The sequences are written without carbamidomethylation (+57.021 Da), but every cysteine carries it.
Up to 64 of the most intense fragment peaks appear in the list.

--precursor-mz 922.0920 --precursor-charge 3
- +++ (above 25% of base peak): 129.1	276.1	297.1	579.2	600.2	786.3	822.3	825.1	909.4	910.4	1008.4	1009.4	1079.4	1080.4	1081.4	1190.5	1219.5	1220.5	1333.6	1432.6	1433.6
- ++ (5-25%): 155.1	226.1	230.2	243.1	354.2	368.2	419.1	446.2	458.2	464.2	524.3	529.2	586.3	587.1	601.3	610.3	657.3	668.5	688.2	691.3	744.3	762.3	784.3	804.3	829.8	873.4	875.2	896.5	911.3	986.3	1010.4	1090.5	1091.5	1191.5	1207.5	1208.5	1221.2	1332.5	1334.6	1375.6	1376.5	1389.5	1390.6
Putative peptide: SKIEAAGGSCEEIGPAQAVSNEDSTKE (confidence 0.99)
Mods: only the fixed ones
Calculated monoisotopic mass: 2763.2505 Da
Intensity explained: 60%
Bond coverage: 18 of 26
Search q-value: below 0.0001
Order not shown by the fragments: S1-E4, G8-E11, N21-E22, S24-T25
Fragment matches: y2 276.1; y4-H2O 446.2; b4 458.2; y4 464.2; b5 529.2; y5 579.2; b6 600.2; b12 2+ 610.3; b7 657.3; y13 2+ 688.2; y6-NH3 691.3; b15 2+ 744.3; b9-NH3 784.3; y7-H2O 804.3; y7 822.3; b26 3+ 873.4; y8 909.4; y8 isotope 910.4; y9 1008.4; y9 isotope 1009.4; y10 1079.4; y10 isotope 1080.4; b11 1090.5; y11-NH3 1190.5; y11 1207.5; b12 1219.5; b12 isotope 1220.5; b13 1332.5; y13 1375.6; b14 1389.5; y14 1432.6; y14 isotope 1433.6

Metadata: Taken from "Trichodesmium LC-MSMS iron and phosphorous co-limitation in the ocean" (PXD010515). The origin of the sample is Trichodesmium erythraeum IMS101. Experimental condition: strain: IMS101. The proteins had been digested by trypsin. Spectra from Orbitrap Fusion. Fragment tolerance: 0.5 m/z.